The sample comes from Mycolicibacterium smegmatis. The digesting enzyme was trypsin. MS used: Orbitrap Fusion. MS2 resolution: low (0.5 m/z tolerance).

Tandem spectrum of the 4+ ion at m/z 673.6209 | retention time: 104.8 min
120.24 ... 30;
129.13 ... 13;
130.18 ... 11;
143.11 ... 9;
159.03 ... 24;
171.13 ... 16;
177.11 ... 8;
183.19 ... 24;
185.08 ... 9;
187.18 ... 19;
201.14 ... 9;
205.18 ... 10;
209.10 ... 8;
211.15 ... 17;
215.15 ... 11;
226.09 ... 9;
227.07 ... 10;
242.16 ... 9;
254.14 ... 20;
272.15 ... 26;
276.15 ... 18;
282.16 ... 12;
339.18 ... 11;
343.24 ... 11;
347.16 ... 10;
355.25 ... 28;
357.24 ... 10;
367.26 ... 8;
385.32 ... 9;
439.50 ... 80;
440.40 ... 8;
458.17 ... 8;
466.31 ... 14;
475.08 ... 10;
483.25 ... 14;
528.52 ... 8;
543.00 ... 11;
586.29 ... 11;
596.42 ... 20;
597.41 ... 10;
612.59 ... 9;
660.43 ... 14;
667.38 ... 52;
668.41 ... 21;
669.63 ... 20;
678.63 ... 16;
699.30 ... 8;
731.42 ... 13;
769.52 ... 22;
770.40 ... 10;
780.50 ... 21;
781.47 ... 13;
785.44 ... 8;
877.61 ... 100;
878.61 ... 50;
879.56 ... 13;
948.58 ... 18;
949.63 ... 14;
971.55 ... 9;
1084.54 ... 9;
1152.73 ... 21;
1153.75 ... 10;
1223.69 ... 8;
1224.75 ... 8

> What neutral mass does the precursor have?
Multiplying (m/z − 1.00728) by 4 gives a neutral mass of 2690.454 Da.

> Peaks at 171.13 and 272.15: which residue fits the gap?
Gap of 101.02 observed, consistent with residue mass 101.05 for threonine (T).

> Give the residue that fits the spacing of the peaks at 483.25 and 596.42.
The difference is 113.17, which corresponds to leucine or isoleucine (L/I), residue mass 113.08.

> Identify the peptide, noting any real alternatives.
{"IGTLADAQKWAAEIAGFAPLALQHAK": "99%"}

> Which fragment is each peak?
y3: 355.25
y4: 483.25
y4^2: 242.16
y5: 596.42
y6: 667.38
y7: 780.50
y8: 877.61
y8^2: 439.50
y9: 948.58
y11: 1152.73
y12: 1223.69
y12^2: 612.59
b2: 171.13
b3: 272.15
b4: 385.32
b10: 1084.54
b10^2: 543.00
b13^2: 678.63
y1-18: 129.13
y2-17: 201.14
b3-18: 254.14
b4-18: 367.26
a2: 143.11
a4: 357.24
immonium F: 120.24
immonium W: 159.03
y5+i: 597.41
y6+i: 668.41
y7+i: 781.47
y8+i: 878.61
y11+i: 1153.75

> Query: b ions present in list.
b2, b3, b4, b10 and b13.

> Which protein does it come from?
Enoyl-CoA hydratase (MSMEG_5639, A0R3Y5), residues 171 to 196.

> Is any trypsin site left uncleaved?
1 missed: after K9.